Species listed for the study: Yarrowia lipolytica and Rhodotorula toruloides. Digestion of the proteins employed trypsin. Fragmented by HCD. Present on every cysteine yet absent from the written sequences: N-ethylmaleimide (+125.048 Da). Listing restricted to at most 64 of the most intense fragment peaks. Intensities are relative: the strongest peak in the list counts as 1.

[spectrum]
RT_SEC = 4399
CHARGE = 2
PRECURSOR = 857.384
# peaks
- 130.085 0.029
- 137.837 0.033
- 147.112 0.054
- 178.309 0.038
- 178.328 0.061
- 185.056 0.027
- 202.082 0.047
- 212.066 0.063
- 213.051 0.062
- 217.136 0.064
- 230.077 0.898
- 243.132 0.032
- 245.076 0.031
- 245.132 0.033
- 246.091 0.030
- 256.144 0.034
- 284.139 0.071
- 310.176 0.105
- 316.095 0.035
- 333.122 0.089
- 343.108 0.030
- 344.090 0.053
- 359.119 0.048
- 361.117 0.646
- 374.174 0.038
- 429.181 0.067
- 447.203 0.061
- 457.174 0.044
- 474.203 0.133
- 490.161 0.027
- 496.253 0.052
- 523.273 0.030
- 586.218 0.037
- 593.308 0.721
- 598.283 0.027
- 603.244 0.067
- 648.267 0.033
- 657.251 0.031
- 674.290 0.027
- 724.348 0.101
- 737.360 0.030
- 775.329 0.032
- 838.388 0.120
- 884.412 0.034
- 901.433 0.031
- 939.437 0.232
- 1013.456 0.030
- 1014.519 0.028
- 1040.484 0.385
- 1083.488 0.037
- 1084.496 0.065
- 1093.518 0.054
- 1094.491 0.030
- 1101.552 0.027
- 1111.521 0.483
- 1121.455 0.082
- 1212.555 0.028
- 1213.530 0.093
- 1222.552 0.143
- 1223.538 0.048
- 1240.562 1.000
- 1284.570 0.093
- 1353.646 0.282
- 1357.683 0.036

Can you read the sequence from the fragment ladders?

The precursor sits at m/z 857.384 with charge 2+, so the neutral mass is 1712.753 Da.

y fragments, read from the C-terminus, starting with one water and one proton (19.018):
y1 147.112: +128.094 = K
y2 310.176: +163.064 = Y
y3 496.253: +186.077 = W
y4 593.308: +97.055 = P
y5 724.348: +131.040 = M
y6 838.388: +114.040 = N
y7 939.437: +101.049 = T
y8 1040.484: +101.047 = T
y9 1111.521: +71.037 = A
y10 1240.562: +129.041 = E
y11 1353.646: +113.084 = L/I
Last y ion to MH+: 360.11 = unidentified residues

b ladder from the N-terminus, baseline proton = 1.007:
b2 230.077: +229.070 = a gap, perhaps D + N
b3 361.117: +131.040 = M
b4 474.203: +113.086 = L/I
b5 603.244: +129.041 = E
b7 775.329: +172.085 = a gap, perhaps A + T
b? 1121.455: +346.126 = unidentified residues

Result: [229.070 Da]MLEATTNMPWYK, incomplete where a mass is shown. Any L could be I.

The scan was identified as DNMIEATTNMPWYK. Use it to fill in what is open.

DN weighs 229.070, for the gap of 229.070.
Whole peptide: calculated 1712.754 Da, measured 1712.753.

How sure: 0.99
Fragment matches:
y1-NH3: 130.085
y1: 147.112
a2: 202.082
b2-H2O: 212.066
b2-NH3: 213.051
int(MI-CO): 217.136
b2: 230.077
int(IE): 243.132
int(MI): 245.132
int(NM): 246.091
int(PW-CO): 256.144
int(PW): 284.139
y2: 310.176
a3: 333.122
b3-H2O: 343.108
b3-NH3: 344.090
b3: 361.117
int(MIE): 374.174
int(PWY): 447.203
b4-NH3: 457.174
b4: 474.203
y3: 496.253
b5-NH3: 586.218
y4: 593.308
b5: 603.244
b6-NH3: 657.251
y5: 724.348
b7: 775.329
y6: 838.388
y7: 939.437
y8: 1040.484
y9-H2O: 1093.518
y9-NH3: 1094.491
y9: 1111.521
b10: 1121.455
y10-H2O: 1222.552
y10-NH3: 1223.538
y10: 1240.562
y11: 1353.646